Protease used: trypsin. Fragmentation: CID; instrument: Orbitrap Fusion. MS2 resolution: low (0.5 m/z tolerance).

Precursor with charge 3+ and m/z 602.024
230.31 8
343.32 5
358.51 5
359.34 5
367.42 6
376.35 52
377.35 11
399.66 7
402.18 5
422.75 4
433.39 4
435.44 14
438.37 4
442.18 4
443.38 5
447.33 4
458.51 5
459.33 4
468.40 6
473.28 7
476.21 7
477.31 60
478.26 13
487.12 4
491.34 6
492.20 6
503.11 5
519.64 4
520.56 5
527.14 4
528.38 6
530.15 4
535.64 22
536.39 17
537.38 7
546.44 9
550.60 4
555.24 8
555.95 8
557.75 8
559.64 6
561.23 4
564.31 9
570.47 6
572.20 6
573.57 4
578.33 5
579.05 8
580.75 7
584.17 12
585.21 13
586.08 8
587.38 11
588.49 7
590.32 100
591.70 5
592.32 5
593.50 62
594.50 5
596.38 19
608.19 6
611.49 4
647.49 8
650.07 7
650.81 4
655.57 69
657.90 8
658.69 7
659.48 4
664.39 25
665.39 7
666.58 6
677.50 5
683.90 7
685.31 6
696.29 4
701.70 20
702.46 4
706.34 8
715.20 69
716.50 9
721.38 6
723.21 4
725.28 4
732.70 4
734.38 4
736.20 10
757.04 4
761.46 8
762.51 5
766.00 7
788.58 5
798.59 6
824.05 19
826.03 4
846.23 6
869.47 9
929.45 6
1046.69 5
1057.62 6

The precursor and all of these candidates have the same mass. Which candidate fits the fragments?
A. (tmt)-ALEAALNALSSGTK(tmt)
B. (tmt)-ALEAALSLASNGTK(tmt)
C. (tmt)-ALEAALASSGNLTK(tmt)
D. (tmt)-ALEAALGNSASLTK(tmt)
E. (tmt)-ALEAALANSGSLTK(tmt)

E
Counting the matched b and y ions gives 5 for A, 5 for B, 9 for C, 7 for D and 11 for E.

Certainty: 99%
What each peak is:
376.35 → y1
477.31 → y2
590.32 → y3
677.50 → y4
734.38 → y5
685.31 → b5
798.59 → b6
869.47 → b7
435.44 → b7 2+
535.64 → b9 2+
564.31 → b10 2+
664.39 → b12 2+
715.20 → b13 2+
716.50 → y5-H2O
655.57 → b12-H2O 2+
377.35 → y1 isotope
478.26 → y2 isotope